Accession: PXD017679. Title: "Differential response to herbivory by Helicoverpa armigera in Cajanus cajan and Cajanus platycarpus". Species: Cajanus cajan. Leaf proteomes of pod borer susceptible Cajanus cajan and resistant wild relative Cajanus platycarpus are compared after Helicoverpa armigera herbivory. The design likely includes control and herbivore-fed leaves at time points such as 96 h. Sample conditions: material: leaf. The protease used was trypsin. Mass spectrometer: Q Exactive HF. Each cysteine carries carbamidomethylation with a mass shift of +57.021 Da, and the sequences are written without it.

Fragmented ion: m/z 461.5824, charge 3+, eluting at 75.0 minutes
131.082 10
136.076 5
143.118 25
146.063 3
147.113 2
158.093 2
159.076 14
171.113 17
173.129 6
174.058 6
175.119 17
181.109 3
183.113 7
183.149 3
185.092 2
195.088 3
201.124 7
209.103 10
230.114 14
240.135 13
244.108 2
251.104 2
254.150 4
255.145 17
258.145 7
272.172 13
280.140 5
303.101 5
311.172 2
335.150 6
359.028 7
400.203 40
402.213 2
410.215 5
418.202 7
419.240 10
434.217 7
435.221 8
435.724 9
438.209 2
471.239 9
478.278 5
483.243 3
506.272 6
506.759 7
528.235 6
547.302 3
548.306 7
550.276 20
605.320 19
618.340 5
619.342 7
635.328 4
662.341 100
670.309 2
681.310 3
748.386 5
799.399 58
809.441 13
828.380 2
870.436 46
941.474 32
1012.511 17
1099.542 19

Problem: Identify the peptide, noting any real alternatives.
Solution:
#1 LGLSAAAHGWFPR (99%)

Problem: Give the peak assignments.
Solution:
662.341,y5
799.399,y6
870.436,y7
400.203,y6++
941.474,y8
143.118,a2
550.276,y10++
605.320,y4
1099.542,y10
175.119,y1
171.113,b2
255.145,y2-NH3
1012.511,y9
230.114,internal SAA
159.076,internal SA
272.172,y2
240.135,internal GLS-H2O
419.240,y3
131.082,internal SA-CO
209.103,internal AH
471.239,y8++
435.724,y7++
506.759,y9++
201.124,internal LS
258.145,internal GLS
183.113,internal LS-H2O
173.129,internal LS-CO
528.235,internal HGWF
280.140,internal AAH
635.328,y12++
181.109,internal AH-CO
195.088,internal HG
402.213,y3-NH3
158.093,y1-NH3
244.108,internal GW

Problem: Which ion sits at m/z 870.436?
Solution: m/z 870.436 is due to y7, that is, the last 7 residues (AHGWFPR), charge 1+.